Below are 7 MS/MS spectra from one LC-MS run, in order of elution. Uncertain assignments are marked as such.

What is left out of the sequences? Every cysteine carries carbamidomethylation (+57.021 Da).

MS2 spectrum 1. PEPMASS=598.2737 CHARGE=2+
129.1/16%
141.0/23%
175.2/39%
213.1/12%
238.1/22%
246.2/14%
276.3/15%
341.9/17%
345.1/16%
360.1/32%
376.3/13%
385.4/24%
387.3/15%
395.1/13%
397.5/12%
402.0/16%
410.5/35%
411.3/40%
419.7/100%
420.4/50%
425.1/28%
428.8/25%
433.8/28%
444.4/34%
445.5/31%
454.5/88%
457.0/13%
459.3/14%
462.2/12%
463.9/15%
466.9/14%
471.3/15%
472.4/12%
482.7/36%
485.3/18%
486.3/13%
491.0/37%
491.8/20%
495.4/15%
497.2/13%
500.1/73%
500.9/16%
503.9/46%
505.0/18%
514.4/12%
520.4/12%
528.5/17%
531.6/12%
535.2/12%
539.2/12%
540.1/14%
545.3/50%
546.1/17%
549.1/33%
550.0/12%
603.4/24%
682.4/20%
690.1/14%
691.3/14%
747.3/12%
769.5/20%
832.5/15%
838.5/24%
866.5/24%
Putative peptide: VCS[+79.9663]SHTGLVR [good]; else VCSS[+79.9663]HTGLVR [speculative]
Too few site-determining ions to place the modification firmly.
PTMs: phosphorylation on S3
Elemental formula: C45H79N16O18PS
Precursor mass error: +9.4 ppm
Identified fragments under the best match:
129.1/16% [?]
141.0/23% [?]
175.2/39% [y_1]
213.1/12% [?]
238.1/22% [?]
246.2/14% [?]
276.3/15% [?]
341.9/17% [y_6++]
345.1/16% [?]
360.1/32% [?]
376.3/13% [?]
385.4/24% [y_7++]
387.3/15% [y_3]
395.1/13% [?]
397.5/12% [?]
402.0/16% [?]
410.5/35% [?]
411.3/40% [?]
419.7/100% [y_8-H3PO4++]
420.4/50% [?]
425.1/28% [?]
428.8/25% [?]
433.8/28% [?]
444.4/34% [y_4]
445.5/31% [?]
454.5/88% [?]
457.0/13% [?]
459.3/14% [?]
462.2/12% [?]
463.9/15% [?]
466.9/14% [?]
471.3/15% [?]
472.4/12% [?]
482.7/36% [?]
485.3/18% [?]
486.3/13% [?]
491.0/37% [?]
491.8/20% [?]
495.4/15% [?]
497.2/13% [?]
500.1/73% [y_9-H3PO4++]
500.9/16% [?]
503.9/46% [?]
505.0/18% [?]
514.4/12% [?]
520.4/12% [?]
528.5/17% [?]
531.6/12% [?]
535.2/12% [?]
539.2/12% [?]
540.1/14% [?]
545.3/50% [y_5]
546.1/17% [y_5 isotope]
549.1/33% [?]
550.0/12% [?]
603.4/24% [?]
682.4/20% [y_6]
690.1/14% [?]
691.3/14% [?]
747.3/12% [?]
769.5/20% [y_7]
832.5/15% [?]
838.5/24% [y_8-H3PO4]
866.5/24% [?]

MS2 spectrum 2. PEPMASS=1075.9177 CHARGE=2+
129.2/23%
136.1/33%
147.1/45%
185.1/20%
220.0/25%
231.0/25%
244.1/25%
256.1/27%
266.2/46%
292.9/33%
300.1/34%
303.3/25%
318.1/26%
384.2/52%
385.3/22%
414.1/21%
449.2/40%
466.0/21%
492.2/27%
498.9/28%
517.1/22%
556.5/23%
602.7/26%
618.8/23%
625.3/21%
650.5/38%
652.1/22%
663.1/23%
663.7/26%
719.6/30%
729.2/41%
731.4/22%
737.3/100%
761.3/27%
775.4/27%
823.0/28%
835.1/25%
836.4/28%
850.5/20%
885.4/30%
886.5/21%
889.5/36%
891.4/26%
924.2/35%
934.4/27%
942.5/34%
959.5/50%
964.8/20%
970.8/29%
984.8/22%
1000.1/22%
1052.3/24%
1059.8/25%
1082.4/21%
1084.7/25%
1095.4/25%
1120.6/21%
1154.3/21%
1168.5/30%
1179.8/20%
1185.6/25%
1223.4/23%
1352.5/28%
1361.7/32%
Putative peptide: DDSPSVCS[+79.9663]EDEISNSSSQK [tentative]; else DDSPS[+79.9663]VCSEDEISNSSSQK [speculative]; else DDS[+79.9663]PSVCSEDEISNSSSQK [speculative]
Too few site-determining ions to place the modification firmly.
Identified fragments under the best match:
129.2/23% [?]
136.1/33% [?]
147.1/45% [y_1]
185.1/20% [?]
220.0/25% [?]
231.0/25% [b_2]
244.1/25% [?]
256.1/27% [?]
266.2/46% [?]
292.9/33% [?]
300.1/34% [b_3-H2O]
303.3/25% [?]
318.1/26% [b_3]
384.2/52% [?]
385.3/22% [?]
414.1/21% [?]
449.2/40% [y_4]
466.0/21% [?]
492.2/27% [?]
498.9/28% [?]
517.1/22% [?]
556.5/23% [?]
602.7/26% [?]
618.8/23% [?]
625.3/21% [?]
650.5/38% [?]
652.1/22% [?]
663.1/23% [?]
663.7/26% [?]
719.6/30% [?]
729.2/41% [?]
731.4/22% [?]
737.3/100% [y_7]
761.3/27% [b_7]
775.4/27% [?]
823.0/28% [?]
835.1/25% [?]
836.4/28% [?]
850.5/20% [y_8]
885.4/30% [?]
886.5/21% [?]
889.5/36% [?]
891.4/26% [?]
924.2/35% [?]
934.4/27% [?]
942.5/34% [?]
959.5/50% [?]
964.8/20% [?]
970.8/29% [?]
984.8/22% [?]
1000.1/22% [?]
1052.3/24% [?]
1059.8/25% [?]
1082.4/21% [?]
1084.7/25% [?]
1095.4/25% [?]
1120.6/21% [?]
1154.3/21% [b_10-H2O]
1168.5/30% [?]
1179.8/20% [?]
1185.6/25% [?]
1223.4/23% [y_11]
1352.5/28% [?]
1361.7/32% [?]

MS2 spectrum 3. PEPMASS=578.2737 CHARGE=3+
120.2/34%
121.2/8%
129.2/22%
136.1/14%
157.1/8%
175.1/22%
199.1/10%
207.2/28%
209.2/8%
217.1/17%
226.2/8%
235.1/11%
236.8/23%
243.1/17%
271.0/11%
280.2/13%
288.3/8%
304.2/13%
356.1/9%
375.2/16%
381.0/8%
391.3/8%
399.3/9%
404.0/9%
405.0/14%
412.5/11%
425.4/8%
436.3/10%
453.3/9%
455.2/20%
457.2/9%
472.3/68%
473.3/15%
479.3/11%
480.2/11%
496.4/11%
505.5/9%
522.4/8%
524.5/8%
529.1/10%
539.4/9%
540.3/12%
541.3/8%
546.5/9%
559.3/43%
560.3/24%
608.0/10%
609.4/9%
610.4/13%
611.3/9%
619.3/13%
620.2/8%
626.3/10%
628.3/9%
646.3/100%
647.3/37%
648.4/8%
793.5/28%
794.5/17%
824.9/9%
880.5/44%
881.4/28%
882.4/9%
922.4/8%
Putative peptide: NKS[+79.9663]INSESFSSPSLR [good]; else NKSINS[+79.9663]ESFSSPSLR [speculative]
Too few site-determining ions to place the modification firmly.
PTMs: phosphorylation on S3
Elemental formula: C69H114N21O29P
Precursor mass error: +9.4 ppm
Identified fragments under the best match:
120.2/34% [imm F]
121.2/8% [?]
129.2/22% [?]
136.1/14% [?]
157.1/8% [?]
175.1/22% [y_1]
199.1/10% [?]
207.2/28% [?]
209.2/8% [?]
217.1/17% [?]
226.2/8% [b_2-NH3]
235.1/11% [?]
236.8/23% [y_4++]
243.1/17% [b_2]
271.0/11% [?]
280.2/13% [y_5++]
288.3/8% [y_2]
304.2/13% [?]
356.1/9% [?]
375.2/16% [y_3]
381.0/8% [?]
391.3/8% [?]
399.3/9% [?]
404.0/9% [?]
405.0/14% [?]
412.5/11% [?]
425.4/8% [b_4-H3PO4]
436.3/10% [?]
453.3/9% [?]
455.2/20% [y_4-NH3]
457.2/9% [?]
472.3/68% [y_4]
473.3/15% [y_4 isotope]
479.3/11% [?]
480.2/11% [?]
496.4/11% [?]
505.5/9% [y_9++]
522.4/8% [?]
524.5/8% [?]
529.1/10% [?]
539.4/9% [?]
540.3/12% [?]
541.3/8% [?]
546.5/9% [?]
559.3/43% [y_5]
560.3/24% [?]
608.0/10% [?]
609.4/9% [?]
610.4/13% [?]
611.3/9% [?]
619.3/13% [?]
620.2/8% [?]
626.3/10% [b_6-H3PO4]
628.3/9% [y_6-H2O]
646.3/100% [y_6]
647.3/37% [y_6 isotope]
648.4/8% [?]
793.5/28% [y_7]
794.5/17% [y_7 isotope]
824.9/9% [?]
880.5/44% [y_8]
881.4/28% [y_8 isotope]
882.4/9% [?]
922.4/8% [b_8-H2O]

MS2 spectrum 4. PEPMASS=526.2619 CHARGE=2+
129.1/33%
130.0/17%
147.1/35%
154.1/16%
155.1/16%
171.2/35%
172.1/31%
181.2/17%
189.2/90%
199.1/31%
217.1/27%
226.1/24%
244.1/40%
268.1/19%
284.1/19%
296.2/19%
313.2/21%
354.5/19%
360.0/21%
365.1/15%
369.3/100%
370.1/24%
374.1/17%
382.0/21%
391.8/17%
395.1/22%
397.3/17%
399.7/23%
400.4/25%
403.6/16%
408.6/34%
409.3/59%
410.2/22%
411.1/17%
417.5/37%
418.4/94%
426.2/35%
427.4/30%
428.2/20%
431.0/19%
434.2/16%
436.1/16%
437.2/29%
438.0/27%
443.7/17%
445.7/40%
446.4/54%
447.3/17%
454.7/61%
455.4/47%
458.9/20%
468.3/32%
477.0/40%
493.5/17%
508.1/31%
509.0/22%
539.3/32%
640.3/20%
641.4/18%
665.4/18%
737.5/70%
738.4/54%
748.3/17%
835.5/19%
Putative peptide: SEPTIIS[+79.9663]PK [firm]
PTMs: phosphorylation on S7
Elemental formula: C43H75N10O18P
Precursor mass error: +8.9 ppm
Identified fragments:
129.1/33% [y_1-H2O]
130.0/17% [?]
147.1/35% [y_1]
154.1/16% [?]
155.1/16% [?]
171.2/35% [?]
172.1/31% [?]
181.2/17% [?]
189.2/90% [a_2]
199.1/31% [b_2-H2O]
217.1/27% [b_2]
226.1/24% [y_2-H2O]
244.1/40% [y_2]
268.1/19% [?]
284.1/19% [?]
296.2/19% [b_3-H2O]
313.2/21% [y_3-H3PO4]
354.5/19% [?]
360.0/21% [?]
365.1/15% [?]
369.3/100% [?]
370.1/24% [?]
374.1/17% [?]
382.0/21% [?]
391.8/17% [?]
395.1/22% [?]
397.3/17% [?]
399.7/23% [?]
400.4/25% [?]
403.6/16% [?]
408.6/34% [?]
409.3/59% [?]
410.2/22% [?]
411.1/17% [?]
417.5/37% [?]
418.4/94% [y_7++]
426.2/35% [y_4-H3PO4]
427.4/30% [?]
428.2/20% [?]
431.0/19% [?]
434.2/16% [?]
436.1/16% [?]
437.2/29% [?]
438.0/27% [?]
443.7/17% [?]
445.7/40% [?]
446.4/54% [?]
447.3/17% [?]
454.7/61% [?]
455.4/47% [?]
458.9/20% [?]
468.3/32% [?]
477.0/40% [prec-H3PO4++]
493.5/17% [?]
508.1/31% [?]
509.0/22% [?]
539.3/32% [y_5-H3PO4]
640.3/20% [y_6-H3PO4]
641.4/18% [?]
665.4/18% [?]
737.5/70% [y_7-H3PO4]
738.4/54% [?]
748.3/17% [?]
835.5/19% [y_7]

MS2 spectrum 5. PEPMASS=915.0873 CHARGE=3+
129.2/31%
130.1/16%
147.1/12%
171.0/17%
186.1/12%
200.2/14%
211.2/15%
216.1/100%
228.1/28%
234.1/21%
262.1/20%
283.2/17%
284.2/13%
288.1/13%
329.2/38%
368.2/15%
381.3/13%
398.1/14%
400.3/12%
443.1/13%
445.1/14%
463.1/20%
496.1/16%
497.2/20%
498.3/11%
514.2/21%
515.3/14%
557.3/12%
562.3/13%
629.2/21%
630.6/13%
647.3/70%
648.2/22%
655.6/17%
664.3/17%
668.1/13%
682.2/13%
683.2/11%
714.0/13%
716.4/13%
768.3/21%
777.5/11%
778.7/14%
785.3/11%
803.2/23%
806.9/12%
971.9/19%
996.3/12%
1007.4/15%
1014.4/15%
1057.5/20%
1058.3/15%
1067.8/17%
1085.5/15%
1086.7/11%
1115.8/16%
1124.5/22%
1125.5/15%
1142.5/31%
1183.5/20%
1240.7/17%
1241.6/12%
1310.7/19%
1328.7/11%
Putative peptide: TNLNASAESNSVEWGPGKSS[+79.9663]PSTQSK [good]; else TNLNASAESNSVEWGPGKS[+79.9663]SPSTQSK [speculative]
Too few site-determining ions to place the modification firmly.
PTMs: phosphorylation on S20
Elemental formula: C110H176N33O47P
Precursor mass error: +9.7 ppm
Identified fragments under the best match:
129.2/31% [y_1-H2O]
130.1/16% [?]
147.1/12% [y_1]
171.0/17% [?]
186.1/12% [?]
200.2/14% [?]
211.2/15% [?]
216.1/100% [b_2]
228.1/28% [?]
234.1/21% [y_2]
262.1/20% [?]
283.2/17% [?]
284.2/13% [?]
288.1/13% [?]
329.2/38% [b_3]
368.2/15% [?]
381.3/13% [?]
398.1/14% [?]
400.3/12% [?]
443.1/13% [b_4]
445.1/14% [?]
463.1/20% [y_4]
496.1/16% [?]
497.2/20% [b_5-NH3]
498.3/11% [?]
514.2/21% [b_5]
515.3/14% [?]
557.3/12% [?]
562.3/13% [?]
629.2/21% [?]
630.6/13% [?]
647.3/70% [y_6]
648.2/22% [y_6 isotope]
655.6/17% [?]
664.3/17% [?]
668.1/13% [?]
682.2/13% [?]
683.2/11% [?]
714.0/13% [y_13++]
716.4/13% [y_7-H3PO4]
768.3/21% [?]
777.5/11% [?]
778.7/14% [?]
785.3/11% [?]
803.2/23% [?]
806.9/12% [?]
971.9/19% [y_18++]
996.3/12% [?]
1007.4/15% [?]
1014.4/15% [?]
1057.5/20% [?]
1058.3/15% [?]
1067.8/17% [?]
1085.5/15% [y_11-H3PO4]
1086.7/11% [y_11-H3PO4 isotope]
1115.8/16% [y_21++]
1124.5/22% [?]
1125.5/15% [?]
1142.5/31% [b_23-H3PO4++ or y_12-H3PO4]
1183.5/20% [y_11]
1240.7/17% [y_12]
1241.6/12% [y_12 isotope]
1310.7/19% [?]
1328.7/11% [y_13-H3PO4]

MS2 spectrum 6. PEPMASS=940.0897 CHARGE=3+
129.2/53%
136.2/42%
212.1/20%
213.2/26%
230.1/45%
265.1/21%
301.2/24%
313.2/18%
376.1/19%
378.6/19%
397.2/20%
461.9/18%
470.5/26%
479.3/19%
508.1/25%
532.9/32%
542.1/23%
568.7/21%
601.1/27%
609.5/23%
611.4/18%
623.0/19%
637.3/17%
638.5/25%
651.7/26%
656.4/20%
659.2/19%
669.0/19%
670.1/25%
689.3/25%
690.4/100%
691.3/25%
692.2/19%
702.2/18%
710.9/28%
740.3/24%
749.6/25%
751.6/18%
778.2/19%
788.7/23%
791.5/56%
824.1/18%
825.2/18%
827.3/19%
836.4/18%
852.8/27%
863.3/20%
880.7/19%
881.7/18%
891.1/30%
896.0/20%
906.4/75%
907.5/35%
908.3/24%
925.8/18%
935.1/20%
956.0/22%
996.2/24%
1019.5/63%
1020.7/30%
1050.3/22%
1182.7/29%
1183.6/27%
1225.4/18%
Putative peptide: TKS[+79.9663]GES[+79.9663]TGKVVAETTYIDTPDTETK [speculative]; else TKS[+79.9663]GEST[+79.9663]GKVVAETTYIDTPDTETK [speculative]; else TKSGES[+79.9663]T[+79.9663]GKVVAETTYIDTPDTETK [speculative]
Too few site-determining ions to place the modification firmly.
Identified fragments under the best match:
129.2/53% [y_1-H2O]
136.2/42% [imm Y]
212.1/20% [?]
213.2/26% [b_2-NH3]
230.1/45% [b_2]
265.1/21% [?]
301.2/24% [?]
313.2/18% [?]
376.1/19% [?]
378.6/19% [?]
397.2/20% [b_3]
461.9/18% [?]
470.5/26% [?]
479.3/19% [?]
508.1/25% [?]
532.9/32% [?]
542.1/23% [?]
568.7/21% [?]
601.1/27% [?]
609.5/23% [?]
611.4/18% [?]
623.0/19% [?]
637.3/17% [?]
638.5/25% [?]
651.7/26% [?]
656.4/20% [?]
659.2/19% [?]
669.0/19% [b_13-H3PO4++]
670.1/25% [?]
689.3/25% [?]
690.4/100% [y_6]
691.3/25% [y_6 isotope]
692.2/19% [?]
702.2/18% [?]
710.9/28% [?]
740.3/24% [?]
749.6/25% [?]
751.6/18% [?]
778.2/19% [?]
788.7/23% [?]
791.5/56% [y_7]
824.1/18% [?]
825.2/18% [?]
827.3/19% [?]
836.4/18% [?]
852.8/27% [?]
863.3/20% [?]
880.7/19% [?]
881.7/18% [?]
891.1/30% [?]
896.0/20% [?]
906.4/75% [y_8]
907.5/35% [?]
908.3/24% [?]
925.8/18% [?]
935.1/20% [?]
956.0/22% [y_17++]
996.2/24% [?]
1019.5/63% [y_9]
1020.7/30% [y_9 isotope]
1050.3/22% [?]
1182.7/29% [y_10]
1183.6/27% [y_10 isotope]
1225.4/18% [?]

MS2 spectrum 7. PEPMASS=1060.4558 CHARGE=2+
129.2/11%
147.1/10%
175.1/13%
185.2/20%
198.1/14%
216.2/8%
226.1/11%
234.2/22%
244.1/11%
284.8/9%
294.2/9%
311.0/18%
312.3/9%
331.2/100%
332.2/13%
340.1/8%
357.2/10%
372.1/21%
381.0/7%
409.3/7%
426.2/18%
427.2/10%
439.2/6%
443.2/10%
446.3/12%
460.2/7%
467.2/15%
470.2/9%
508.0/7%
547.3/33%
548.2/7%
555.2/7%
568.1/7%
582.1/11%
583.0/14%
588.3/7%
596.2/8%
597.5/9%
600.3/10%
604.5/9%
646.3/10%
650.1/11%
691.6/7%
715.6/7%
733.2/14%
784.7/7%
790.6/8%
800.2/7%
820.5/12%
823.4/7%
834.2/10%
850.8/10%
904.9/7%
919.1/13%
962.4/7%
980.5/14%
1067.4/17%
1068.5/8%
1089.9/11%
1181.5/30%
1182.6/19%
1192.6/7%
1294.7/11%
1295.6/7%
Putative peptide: SSS[+79.9663]QLDQLNSCSSVTDPSK [fair]; else SS[+79.9663]SQLDQLNSCSSVTDPSK [speculative]; else S[+79.9663]SSQLDQLNSCSSVTDPSK [speculative]
Too few site-determining ions to place the modification firmly.
Identified fragments under the best match:
129.2/11% [y_1-H2O]
147.1/10% [y_1 or a_2]
175.1/13% [b_2]
185.2/20% [?]
198.1/14% [?]
216.2/8% [y_2-H2O]
226.1/11% [?]
234.2/22% [y_2]
244.1/11% [b_3-H3PO4]
284.8/9% [?]
294.2/9% [?]
311.0/18% [?]
312.3/9% [?]
331.2/100% [y_3]
332.2/13% [?]
340.1/8% [?]
357.2/10% [?]
372.1/21% [b_4-H3PO4]
381.0/7% [?]
409.3/7% [?]
426.2/18% [?]
427.2/10% [?]
439.2/6% [?]
443.2/10% [?]
446.3/12% [y_4]
460.2/7% [?]
467.2/15% [?]
470.2/9% [b_4]
508.0/7% [?]
547.3/33% [y_5]
548.2/7% [y_5 isotope]
555.2/7% [a_5]
568.1/7% [?]
582.1/11% [?]
583.0/14% [?]
588.3/7% [?]
596.2/8% [?]
597.5/9% [?]
600.3/10% [b_6-H3PO4]
604.5/9% [?]
646.3/10% [y_6]
650.1/11% [?]
691.6/7% [?]
715.6/7% [?]
733.2/14% [?]
784.7/7% [?]
790.6/8% [?]
800.2/7% [?]
820.5/12% [y_8]
823.4/7% [?]
834.2/10% [?]
850.8/10% [?]
904.9/7% [?]
919.1/13% [?]
962.4/7% [y_9-H2O]
980.5/14% [y_9]
1067.4/17% [y_10]
1068.5/8% [y_10 isotope]
1089.9/11% [?]
1181.5/30% [y_11]
1182.6/19% [y_11 isotope]
1192.6/7% [?]
1294.7/11% [y_12]
1295.6/7% [y_12 isotope]

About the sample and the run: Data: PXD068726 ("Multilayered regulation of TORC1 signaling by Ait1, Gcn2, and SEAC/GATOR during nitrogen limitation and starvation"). Derived from Saccharomyces cerevisiae. Proteolysis: trypsin. MS instrument: Orbitrap Fusion Lumos. Low-resolution MS/MS; allow 0.5 m/z on fragment masses.